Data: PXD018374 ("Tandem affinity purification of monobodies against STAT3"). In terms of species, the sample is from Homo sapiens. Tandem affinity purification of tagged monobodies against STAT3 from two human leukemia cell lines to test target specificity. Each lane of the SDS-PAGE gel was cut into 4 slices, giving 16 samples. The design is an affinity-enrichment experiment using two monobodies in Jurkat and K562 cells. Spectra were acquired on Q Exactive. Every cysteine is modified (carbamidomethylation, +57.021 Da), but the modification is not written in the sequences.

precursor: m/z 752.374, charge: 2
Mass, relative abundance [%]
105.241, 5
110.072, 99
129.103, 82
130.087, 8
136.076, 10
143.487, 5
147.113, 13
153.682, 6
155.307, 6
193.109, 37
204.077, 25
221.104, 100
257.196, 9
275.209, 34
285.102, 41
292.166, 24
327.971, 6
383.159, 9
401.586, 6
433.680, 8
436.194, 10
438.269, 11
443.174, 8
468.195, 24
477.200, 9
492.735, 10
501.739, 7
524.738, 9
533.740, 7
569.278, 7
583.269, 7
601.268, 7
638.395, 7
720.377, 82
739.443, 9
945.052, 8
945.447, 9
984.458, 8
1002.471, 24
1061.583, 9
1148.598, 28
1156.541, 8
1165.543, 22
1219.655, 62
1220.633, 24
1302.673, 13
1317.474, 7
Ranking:
1) HM(ox)ASGHQTSLYKK - very strong
Mods: oxidation on M2 | Molecular formula: C64H102N20O20S | Order not shown by the fragments: H1-M2, G5-Q7
Matched peaks: imm H = 110.072; y1-H2O = 129.103; y1-NH3 = 130.087; imm Y = 136.076; y1 = 147.113; b2-CH4SO = 221.104; y2-H2O = 257.196; y2 = 275.209; b2 = 285.102; int YK = 292.166; b7²⁺ = 383.159; b8²⁺ = 433.680; b5-CH4SO = 436.194; y3 = 438.269; b4 = 443.174; b9-H2O²⁺ = 468.195; b9²⁺ = 477.200; b10-H2O²⁺ = 524.738; b10²⁺ = 533.740; y5 = 638.395; parent-CH4SO²⁺ = 720.377; y6 = 739.443; b10-CH4SO = 1002.471; y9 = 1061.583; y10 = 1148.598; b11-CH4SO = 1165.543; y11 = 1219.655; y12-CH4SO = 1302.673